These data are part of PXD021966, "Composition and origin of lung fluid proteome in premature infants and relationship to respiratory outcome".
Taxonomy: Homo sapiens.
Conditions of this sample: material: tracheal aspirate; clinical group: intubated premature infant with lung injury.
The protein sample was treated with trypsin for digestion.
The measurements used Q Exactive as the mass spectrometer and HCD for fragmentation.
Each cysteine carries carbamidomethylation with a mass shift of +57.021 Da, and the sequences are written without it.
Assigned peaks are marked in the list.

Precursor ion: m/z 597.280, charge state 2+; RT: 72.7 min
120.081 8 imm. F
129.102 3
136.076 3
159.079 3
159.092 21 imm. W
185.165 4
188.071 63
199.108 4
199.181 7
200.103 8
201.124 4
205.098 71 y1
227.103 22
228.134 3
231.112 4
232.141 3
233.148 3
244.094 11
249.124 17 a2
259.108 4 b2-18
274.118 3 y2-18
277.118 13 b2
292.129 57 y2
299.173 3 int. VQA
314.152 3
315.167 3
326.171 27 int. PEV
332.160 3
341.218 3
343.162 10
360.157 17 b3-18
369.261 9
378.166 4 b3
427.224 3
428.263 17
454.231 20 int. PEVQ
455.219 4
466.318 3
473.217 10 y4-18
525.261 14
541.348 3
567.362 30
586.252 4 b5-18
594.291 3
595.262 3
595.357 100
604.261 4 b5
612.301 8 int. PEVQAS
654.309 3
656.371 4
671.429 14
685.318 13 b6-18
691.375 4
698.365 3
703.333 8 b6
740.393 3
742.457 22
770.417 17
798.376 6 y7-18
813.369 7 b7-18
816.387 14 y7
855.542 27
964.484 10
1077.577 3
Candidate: EFTPEVQASW 99%
Chemical formula: C55H76N12O18
Calculated monoisotopic mass: 1192.5401 Da
Intensity explained: 42%
Bonds covered: 6 of 9
Cleavage: one end was not made by the enzyme